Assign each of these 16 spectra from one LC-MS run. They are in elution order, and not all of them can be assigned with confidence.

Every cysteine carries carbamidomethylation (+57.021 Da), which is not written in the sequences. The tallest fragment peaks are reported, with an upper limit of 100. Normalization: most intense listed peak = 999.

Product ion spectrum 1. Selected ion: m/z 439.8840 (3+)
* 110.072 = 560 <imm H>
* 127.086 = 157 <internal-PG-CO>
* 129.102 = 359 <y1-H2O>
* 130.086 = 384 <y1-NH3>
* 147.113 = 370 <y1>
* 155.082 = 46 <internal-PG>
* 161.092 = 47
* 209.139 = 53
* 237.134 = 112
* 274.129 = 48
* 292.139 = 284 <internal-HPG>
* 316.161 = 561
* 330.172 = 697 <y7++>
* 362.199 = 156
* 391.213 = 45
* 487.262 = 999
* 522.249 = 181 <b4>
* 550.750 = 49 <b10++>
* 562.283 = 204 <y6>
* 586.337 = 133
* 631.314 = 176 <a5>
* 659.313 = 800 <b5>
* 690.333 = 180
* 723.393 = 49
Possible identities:
* MRYAHPGTEGAK (0.90)
Precursor error: +0.5 ppm
Cleavages seen: 5 of 11
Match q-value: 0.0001
From protein: Aldehyde dehydrogenase (aldB-I, Q88QE9)

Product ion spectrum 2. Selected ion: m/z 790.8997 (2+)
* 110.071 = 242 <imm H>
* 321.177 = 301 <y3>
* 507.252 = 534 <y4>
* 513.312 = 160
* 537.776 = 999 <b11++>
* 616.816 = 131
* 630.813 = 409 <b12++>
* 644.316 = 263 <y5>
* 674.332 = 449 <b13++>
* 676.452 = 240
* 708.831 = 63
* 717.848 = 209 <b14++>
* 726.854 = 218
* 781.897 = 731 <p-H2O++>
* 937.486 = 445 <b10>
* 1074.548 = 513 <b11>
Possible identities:
* RAGQPAAEGVHWSSK (0.90)
Precursor error: -0.4 ppm
Cleavages seen: 5 of 14
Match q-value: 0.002
From protein: Chaperone protein HtpG (htpG, Q88FB9)

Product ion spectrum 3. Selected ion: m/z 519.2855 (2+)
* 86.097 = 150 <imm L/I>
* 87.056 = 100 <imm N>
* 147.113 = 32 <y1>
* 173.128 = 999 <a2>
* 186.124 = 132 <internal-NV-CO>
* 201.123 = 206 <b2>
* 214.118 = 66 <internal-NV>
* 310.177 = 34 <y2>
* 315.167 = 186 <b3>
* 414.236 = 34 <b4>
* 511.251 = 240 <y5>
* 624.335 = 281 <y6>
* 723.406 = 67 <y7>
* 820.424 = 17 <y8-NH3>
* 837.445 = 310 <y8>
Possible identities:
* SINVLGGSYK (0.99)
Precursor error: +1.1 ppm
Cleavages seen: 6 of 9
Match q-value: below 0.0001
From protein: Outer-membrane porin D (oprQ, Q88R66)

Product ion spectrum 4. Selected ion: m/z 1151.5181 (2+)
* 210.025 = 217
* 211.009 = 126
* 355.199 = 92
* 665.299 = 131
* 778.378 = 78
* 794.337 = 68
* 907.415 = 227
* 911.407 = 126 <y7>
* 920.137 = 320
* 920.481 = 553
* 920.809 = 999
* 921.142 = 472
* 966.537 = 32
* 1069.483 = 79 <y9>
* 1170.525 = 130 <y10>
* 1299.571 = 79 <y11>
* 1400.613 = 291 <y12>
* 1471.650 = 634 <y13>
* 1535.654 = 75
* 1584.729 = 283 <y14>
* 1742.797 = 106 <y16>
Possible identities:
* GTADQSSAIATETSAGMEQQYR (0.90)
Precursor error: +1.6 ppm
Cleavages seen: 8 of 21
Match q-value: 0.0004
From protein: Methyl-accepting chemotaxis transducer (PP_3557, Q88H08)

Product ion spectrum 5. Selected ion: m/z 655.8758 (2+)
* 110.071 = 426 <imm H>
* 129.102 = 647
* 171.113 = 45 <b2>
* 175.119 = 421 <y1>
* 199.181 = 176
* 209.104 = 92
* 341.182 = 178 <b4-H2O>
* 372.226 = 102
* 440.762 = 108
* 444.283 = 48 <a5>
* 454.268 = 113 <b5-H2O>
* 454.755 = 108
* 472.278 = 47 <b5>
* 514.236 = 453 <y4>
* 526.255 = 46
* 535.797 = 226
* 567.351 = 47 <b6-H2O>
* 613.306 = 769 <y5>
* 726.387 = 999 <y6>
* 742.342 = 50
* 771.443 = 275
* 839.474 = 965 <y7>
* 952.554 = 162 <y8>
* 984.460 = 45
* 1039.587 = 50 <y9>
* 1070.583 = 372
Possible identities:
* LGTSLLIVSHDR (0.99)
Precursor error: +1.3 ppm
Cleavages seen: 8 of 11
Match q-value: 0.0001
From protein: Lipopolysaccharide ABC export system, ATP-binding protein (PP_1779, Q88LZ7)

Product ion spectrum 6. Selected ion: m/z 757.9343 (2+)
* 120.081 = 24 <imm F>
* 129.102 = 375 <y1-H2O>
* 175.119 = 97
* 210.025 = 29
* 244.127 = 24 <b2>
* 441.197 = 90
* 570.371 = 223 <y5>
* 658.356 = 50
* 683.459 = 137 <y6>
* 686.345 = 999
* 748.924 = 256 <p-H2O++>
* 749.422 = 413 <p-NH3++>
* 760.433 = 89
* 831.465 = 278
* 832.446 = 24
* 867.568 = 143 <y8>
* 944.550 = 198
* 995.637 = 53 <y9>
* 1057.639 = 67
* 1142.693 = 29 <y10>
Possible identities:
* DKEFQAILPLRGK (0.98)
Precursor error: -5.0 ppm
Cleavages seen: 6 of 12
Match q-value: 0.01
From protein: DNA topoisomerase 4 subunit B (parE, Q88DB2)

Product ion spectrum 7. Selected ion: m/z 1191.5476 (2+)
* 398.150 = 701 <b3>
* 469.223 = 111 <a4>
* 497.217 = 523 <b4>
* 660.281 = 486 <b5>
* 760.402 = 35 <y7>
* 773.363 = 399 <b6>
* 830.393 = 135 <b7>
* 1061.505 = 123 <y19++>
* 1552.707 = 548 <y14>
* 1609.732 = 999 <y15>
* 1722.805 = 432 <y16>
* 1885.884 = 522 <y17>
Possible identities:
* MEHVYLGPSYSNEDVIAACAR (0.90)
Precursor error: +1.1 ppm
Cleavages seen: 7 of 20
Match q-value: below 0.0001
From protein: Carbamoyltransferase (PP_4944, Q88D83)

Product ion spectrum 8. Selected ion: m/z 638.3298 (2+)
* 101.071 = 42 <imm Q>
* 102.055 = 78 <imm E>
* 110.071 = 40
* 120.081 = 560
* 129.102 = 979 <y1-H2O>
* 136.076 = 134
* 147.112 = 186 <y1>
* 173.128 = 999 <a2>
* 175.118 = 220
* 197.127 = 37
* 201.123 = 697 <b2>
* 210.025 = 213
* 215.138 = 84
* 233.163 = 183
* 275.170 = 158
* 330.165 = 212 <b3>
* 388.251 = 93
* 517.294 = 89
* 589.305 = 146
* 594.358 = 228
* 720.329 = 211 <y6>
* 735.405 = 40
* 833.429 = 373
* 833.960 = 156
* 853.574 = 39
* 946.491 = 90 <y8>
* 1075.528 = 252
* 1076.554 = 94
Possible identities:
* TVEIISQWDGK (0.99)
Precursor error: -4.4 ppm
Cleavages seen: 4 of 10
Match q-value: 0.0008
From protein: Polyamine ABC transporter, permease protein (PP_0413, Q88QS5)

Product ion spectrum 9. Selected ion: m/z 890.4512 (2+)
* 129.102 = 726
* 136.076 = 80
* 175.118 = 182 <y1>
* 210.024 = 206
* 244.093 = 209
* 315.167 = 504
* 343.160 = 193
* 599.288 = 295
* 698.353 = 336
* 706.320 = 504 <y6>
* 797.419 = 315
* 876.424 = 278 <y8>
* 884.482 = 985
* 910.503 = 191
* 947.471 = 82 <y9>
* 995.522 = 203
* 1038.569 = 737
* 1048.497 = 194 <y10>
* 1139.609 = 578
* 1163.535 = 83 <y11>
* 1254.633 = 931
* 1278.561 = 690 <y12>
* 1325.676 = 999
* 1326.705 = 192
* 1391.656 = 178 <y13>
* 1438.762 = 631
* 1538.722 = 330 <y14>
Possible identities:
* KLFIDDTAGISPSEMR (0.99)
Precursor error: +0.3 ppm
Cleavages seen: 9 of 15
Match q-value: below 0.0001
From protein: Replicative DNA helicase (dnaB, Q88DF2)

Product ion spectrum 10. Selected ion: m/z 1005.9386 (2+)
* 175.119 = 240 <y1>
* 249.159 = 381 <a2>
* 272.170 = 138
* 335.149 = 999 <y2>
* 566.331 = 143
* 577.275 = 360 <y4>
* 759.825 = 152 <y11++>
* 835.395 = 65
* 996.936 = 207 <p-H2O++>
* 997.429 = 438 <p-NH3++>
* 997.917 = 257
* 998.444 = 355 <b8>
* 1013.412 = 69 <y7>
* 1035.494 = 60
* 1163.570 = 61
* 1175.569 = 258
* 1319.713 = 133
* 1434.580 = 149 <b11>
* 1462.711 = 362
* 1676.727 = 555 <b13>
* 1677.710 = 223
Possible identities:
* YISESFRDCFELECR (0.90)
Precursor error: +0.7 ppm
Cleavages seen: 5 of 14
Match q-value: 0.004
From protein: Phosphoenolpyruvate synthase (ppsA, Q88L53)

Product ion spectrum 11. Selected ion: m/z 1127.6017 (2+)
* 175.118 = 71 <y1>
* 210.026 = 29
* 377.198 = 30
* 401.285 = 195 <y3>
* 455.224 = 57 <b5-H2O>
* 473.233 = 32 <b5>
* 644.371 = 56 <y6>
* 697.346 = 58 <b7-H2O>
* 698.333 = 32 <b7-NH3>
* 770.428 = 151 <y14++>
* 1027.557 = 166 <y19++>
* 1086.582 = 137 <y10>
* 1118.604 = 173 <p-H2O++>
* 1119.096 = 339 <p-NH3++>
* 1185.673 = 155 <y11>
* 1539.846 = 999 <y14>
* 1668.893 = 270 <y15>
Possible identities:
* SLGNTIEPEKVNNTLGADILR (0.90)
Precursor error: -3.4 ppm
Cleavages seen: 9 of 20
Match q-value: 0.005
From protein: Isoleucine--tRNA ligase (ileS, Q88Q92)

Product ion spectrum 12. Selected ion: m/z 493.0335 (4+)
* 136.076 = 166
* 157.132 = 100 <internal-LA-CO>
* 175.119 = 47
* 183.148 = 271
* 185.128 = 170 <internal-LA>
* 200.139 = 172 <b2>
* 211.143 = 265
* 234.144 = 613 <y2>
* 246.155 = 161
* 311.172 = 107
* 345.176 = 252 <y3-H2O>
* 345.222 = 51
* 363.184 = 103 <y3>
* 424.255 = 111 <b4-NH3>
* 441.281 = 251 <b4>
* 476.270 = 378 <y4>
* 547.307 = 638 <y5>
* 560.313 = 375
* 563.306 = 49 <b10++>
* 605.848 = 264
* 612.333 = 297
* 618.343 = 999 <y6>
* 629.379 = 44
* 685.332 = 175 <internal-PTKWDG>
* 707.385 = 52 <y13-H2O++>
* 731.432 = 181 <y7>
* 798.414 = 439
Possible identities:
* AKIQPTKWDGILAALESK (0.50)
* AKLQPTKWDGILAALESK (0.50)

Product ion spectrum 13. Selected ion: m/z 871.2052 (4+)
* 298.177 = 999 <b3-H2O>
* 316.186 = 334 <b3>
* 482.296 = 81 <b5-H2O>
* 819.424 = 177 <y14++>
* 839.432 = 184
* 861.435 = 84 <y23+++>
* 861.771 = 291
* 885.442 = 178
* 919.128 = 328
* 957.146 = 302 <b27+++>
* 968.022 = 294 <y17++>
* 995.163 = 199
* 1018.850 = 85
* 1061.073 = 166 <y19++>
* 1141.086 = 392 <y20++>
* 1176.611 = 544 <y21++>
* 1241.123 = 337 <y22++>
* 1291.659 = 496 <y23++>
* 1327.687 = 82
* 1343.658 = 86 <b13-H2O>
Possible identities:
* TTLLALDTATEACSVALLHDGKVTSHYEVIPR (0.90)
Precursor error: -0.2 ppm
Cleavages seen: 9 of 31
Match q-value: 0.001
From protein: tRNA threonylcarbamoyladenosine biosynthesis protein TsaB (tsaB, Q88MR3)

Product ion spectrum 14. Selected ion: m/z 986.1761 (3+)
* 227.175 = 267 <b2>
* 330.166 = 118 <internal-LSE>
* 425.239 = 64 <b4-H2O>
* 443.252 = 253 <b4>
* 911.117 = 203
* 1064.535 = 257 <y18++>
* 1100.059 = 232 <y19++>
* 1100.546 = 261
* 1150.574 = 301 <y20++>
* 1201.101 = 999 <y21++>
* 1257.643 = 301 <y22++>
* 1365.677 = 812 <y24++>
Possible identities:
* LLSEITTAYTEKEDQAGLEALRTFEK (0.60)

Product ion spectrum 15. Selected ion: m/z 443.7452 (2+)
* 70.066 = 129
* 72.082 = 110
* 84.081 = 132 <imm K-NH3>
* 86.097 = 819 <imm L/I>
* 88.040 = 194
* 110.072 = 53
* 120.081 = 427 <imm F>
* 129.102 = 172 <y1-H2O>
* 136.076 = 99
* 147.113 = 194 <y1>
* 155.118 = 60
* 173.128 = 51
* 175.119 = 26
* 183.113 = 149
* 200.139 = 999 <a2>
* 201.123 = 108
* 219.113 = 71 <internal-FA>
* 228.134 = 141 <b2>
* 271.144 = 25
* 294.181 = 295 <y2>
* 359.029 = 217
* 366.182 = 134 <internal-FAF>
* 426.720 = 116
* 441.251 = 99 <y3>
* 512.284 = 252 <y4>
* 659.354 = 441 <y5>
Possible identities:
* NLFAFFK (0.99)
Precursor error: +1.1 ppm
Cleavages seen: 5 of 6
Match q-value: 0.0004
From protein: Probable protein kinase UbiB (ubiB, A5WA47)

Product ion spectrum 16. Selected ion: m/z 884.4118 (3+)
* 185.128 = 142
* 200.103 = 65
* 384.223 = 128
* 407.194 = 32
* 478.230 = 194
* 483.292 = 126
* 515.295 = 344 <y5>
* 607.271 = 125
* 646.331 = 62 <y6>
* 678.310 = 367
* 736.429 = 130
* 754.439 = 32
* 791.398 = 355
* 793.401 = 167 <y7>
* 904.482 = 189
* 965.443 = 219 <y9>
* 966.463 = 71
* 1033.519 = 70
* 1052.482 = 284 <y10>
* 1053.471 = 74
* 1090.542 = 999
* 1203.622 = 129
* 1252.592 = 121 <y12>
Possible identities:
* M(+15.99)SVFFNDSDQLVSLSGDFMPGVSR (0.50)
* M(+15.99)SIFFNEGDELVSLSGDFMPGVSR via the M+1 peak (0.40)

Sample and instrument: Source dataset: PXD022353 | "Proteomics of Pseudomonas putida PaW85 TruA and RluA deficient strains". Sample origin: Pseudomonas putida KT2440. Sample details: strain: PaW85 (KT2440 isogenic); material: whole cells; genotype: truA deletion; medium: M9 glucose + casamino acids; time: mid-log phase. Proteins were digested with trypsin. Run on LTQ Orbitrap XL.